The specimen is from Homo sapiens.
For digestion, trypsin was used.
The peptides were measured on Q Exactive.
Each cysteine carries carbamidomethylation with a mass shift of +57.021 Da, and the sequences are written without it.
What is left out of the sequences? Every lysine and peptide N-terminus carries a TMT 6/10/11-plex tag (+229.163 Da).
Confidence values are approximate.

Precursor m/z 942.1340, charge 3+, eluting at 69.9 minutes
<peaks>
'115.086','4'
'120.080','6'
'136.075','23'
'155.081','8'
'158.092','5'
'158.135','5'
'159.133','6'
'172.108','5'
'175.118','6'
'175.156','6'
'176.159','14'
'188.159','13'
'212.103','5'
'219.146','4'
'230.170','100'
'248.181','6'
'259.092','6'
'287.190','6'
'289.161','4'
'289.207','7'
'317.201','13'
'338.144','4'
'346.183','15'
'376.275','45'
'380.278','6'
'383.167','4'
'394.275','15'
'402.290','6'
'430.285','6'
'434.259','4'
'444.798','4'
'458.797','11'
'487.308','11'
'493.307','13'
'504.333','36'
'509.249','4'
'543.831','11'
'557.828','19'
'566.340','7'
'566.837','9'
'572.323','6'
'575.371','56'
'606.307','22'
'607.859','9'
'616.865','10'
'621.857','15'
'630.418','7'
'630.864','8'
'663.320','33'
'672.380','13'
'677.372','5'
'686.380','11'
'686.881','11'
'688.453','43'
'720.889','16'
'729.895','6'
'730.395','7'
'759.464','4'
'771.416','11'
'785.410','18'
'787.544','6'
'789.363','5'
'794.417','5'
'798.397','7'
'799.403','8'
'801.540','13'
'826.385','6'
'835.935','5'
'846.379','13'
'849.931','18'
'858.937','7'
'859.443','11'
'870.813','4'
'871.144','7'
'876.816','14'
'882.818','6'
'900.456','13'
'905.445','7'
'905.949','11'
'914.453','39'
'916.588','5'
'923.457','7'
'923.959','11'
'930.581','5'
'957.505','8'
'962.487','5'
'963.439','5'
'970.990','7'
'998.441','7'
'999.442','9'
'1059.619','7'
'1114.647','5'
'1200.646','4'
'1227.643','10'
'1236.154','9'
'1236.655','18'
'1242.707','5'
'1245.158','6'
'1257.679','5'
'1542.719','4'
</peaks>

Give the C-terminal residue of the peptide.
That is lysine (K).

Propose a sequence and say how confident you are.
SLKES[Phospho]EQES[Phospho]EEEILAQK [0.99]

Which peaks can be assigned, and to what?
230.170 [intact tag] | 289.207 [a1+] | 317.201 [b1+] | 376.275 [y1+] | 394.275 [b3++] | 402.290 [a2+] | 430.285 [b2+] | 458.797 [b4++] | 487.308 [y2-NH3+] | 493.307 [b5-H3PO4++] | 504.333 [y2+] | 557.828 [b6-H3PO4++] | 575.371 [y3+] | 621.857 [b7-H3PO4++] | 686.380 [b8-H3PO4++] | 686.881 [b8-H3PO4++ M+1] | 688.453 [y4+] | 787.544 [b3+] | 801.540 [y5+] | 916.588 [b4+] | 930.581 [y6+] | 963.439 [b12-H3PO4++] | 1059.619 [y7+] | 1114.647 [b6-H3PO4+] | 1242.707 [b7-H3PO4+] | 1257.679 [y9-H3PO4+]